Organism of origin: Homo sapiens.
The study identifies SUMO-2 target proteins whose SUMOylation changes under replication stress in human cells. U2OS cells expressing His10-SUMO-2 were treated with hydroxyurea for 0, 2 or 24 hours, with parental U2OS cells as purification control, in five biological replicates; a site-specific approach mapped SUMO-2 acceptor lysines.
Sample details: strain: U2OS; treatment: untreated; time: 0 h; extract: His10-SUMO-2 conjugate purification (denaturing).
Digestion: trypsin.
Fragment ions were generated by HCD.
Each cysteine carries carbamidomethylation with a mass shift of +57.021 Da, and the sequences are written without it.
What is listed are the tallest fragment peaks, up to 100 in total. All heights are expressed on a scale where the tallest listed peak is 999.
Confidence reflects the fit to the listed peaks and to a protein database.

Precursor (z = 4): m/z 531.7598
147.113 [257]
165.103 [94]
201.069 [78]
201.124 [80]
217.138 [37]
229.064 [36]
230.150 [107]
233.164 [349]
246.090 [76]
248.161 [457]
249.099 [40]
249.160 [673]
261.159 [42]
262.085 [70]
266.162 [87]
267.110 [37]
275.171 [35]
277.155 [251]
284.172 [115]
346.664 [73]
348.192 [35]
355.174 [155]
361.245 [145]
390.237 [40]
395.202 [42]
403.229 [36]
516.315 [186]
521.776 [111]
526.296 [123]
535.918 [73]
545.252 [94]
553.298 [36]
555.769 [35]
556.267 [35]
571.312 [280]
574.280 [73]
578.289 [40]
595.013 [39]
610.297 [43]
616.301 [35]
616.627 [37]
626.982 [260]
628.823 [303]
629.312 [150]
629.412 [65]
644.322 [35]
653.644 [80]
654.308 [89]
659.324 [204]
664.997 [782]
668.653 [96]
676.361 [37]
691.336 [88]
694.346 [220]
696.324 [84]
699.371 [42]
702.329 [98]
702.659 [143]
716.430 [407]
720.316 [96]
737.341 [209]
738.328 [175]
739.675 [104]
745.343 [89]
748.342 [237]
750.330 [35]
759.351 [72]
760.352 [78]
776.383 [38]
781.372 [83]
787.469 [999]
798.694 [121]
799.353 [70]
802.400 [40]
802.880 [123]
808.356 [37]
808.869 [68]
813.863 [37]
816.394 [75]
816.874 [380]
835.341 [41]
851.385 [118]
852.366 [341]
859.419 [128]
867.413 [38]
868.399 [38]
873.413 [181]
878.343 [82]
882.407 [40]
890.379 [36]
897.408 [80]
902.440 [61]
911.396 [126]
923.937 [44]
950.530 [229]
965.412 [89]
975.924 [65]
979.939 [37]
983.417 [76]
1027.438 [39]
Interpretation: MNARTYMDVMREQHLTK 99%
Chemical formula: C88H146N28O27S3 | Monoisotopic mass: 2123.0074 Da | Mass error: +1.3 ppm | Share of listed intensity explained: 29% | Bond coverage: 11 of 16 | Species: Homo sapiens | Order taken from the database: A3-T5, M10-Q13
Matched peaks:
664.997 → y16+++
248.161 → y2
628.823 → y10++
571.312 → y9++
626.982 → y15+++
147.113 → y1
694.346 → y11++
737.341 → b6
361.245 → y3
521.776 → y8++
230.150 → y2-H2O
720.316 → b6-NH3
545.252 → MREQ internal
983.417 → b8
246.090 → b2
574.280 → b5
813.863 → b13++
229.064 → b2-NH3
556.267 → b5-H2O
348.192 → y8+++